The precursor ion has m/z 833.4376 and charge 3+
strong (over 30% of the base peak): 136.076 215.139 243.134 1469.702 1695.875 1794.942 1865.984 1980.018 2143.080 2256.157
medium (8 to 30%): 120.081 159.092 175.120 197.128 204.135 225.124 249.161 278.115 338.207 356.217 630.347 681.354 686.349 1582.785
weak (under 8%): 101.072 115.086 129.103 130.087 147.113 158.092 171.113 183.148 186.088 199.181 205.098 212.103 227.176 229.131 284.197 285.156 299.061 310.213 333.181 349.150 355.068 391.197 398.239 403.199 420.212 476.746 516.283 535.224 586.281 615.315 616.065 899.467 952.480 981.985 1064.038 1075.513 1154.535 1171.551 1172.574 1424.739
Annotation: 175.120 -> y1 +R, 681.354 -> y5, 952.480 -> y7 +RD, 476.746 -> y7^2+, 1469.702 -> y12, 1582.785 -> y13 +I, 1695.875 -> y14 +L, 1794.942 -> y15 +V, 1865.984 -> y16 +A, 1980.018 -> y17 +N, 2143.080 -> y18 +Y, 2256.157 -> y19 +L, 243.134 -> b2 +EL, 356.217 -> b3 +L, 158.092 -> y1-NH3, 225.124 -> b2-H2O, 338.207 -> b3-H2O, 615.315 -> b5-H2O, 686.349 -> b6-H2O, 215.139 -> a2, 171.113 -> internal AV, 186.088 -> internal NA, 199.181 -> internal LL-CO, 227.176 -> internal LL, 278.115 -> internal YN, 284.197 -> internal AVL, 285.156 -> internal NAV, 349.150 -> internal YNA, 391.197 -> internal LYN, 398.239 -> internal NAVL, 403.199 -> internal GLTM, 136.076 -> Imm-Y
Candidate sequences:
* ELLYNAVLIGLTMDRDTLYER, probability 99%
Modified residues: none
Precursor error: +0.9 ppm
Matched intensity: 81%
Bond coverage: 11 of 20
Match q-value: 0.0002
From protein: tRNA dimethylallyltransferase (miaA, O31795)
Location: 189-209
Neutral mass: 2497.291 Da
Residues the ladder does not order: E1-L2, G10-D14, R15-D16, T17-E20

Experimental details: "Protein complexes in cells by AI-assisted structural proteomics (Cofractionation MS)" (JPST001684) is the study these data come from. Taxonomy: Bacillus subtilis subsp. subtilis str. 168. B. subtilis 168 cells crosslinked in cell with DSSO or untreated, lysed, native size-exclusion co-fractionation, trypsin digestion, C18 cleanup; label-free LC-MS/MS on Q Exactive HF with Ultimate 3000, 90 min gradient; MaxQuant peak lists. The peptides result from digestion with trypsin.